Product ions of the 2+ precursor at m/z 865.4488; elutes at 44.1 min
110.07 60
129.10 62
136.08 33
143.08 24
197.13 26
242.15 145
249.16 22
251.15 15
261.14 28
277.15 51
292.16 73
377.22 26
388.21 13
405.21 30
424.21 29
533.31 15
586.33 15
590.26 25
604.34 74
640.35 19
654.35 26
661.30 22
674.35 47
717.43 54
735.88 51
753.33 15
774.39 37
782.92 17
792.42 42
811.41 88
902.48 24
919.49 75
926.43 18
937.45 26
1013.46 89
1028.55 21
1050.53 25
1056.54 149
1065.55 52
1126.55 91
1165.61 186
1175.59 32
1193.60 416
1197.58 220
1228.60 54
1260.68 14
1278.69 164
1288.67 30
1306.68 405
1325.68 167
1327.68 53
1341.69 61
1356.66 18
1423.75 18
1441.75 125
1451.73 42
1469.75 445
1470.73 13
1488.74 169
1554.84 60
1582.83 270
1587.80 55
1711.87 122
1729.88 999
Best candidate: AAVYKALSDHHIYLE, almost certain, 99%
PTMs: none | Theoretical neutral mass: 1728.8835 Da | Share of listed intensity explained: 86% | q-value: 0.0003 | Species: Bos taurus | Precursor neutral mass: 1728.883 Da | Stretches of unproven order: none
Peak identities: 261.14 y2+, 424.21 y3+, 674.35 y5+, 811.41 y6+, 926.43 y7+, 1013.46 y8+, 1126.55 y9+, 1197.58 y10+, 1325.68 y11+, 1488.74 y12+, 1587.80 y13+, 143.08 b2+, 242.15 b3+, 405.21 b4+, 604.34 b6+, 717.43 b7+, 919.49 b9+, 1056.54 b10+, 1193.60 b11+, 1306.68 b12+, 1469.75 b13+, 1582.83 b14+, 1470.73 y12-H2O+, 586.33 b6-H2O+, 1175.59 b11-H2O+, 1288.67 b12-H2O+, 1451.73 b13-H2O+, 782.92 b14-H2O++, 377.22 a4+, 1028.55 a10+, 1165.61 a11+, 1278.69 a12+, 1441.75 a13+, 1554.84 a14+, 1729.88 p+, 249.16 int(IY-CO), 251.15 int(HI), 277.15 int(IY), 292.16 int(YK), 388.21 int(HHI), 110.07 immonium H, 136.08 immonium Y

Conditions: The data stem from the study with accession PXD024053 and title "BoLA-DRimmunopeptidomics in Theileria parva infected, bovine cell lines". Sample origin: Bos taurus. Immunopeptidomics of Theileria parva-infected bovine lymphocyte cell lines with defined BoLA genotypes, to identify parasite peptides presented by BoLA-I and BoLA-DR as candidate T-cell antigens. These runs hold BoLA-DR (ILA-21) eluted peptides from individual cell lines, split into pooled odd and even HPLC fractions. Data were acquired on peptides that had not been treated with a protease.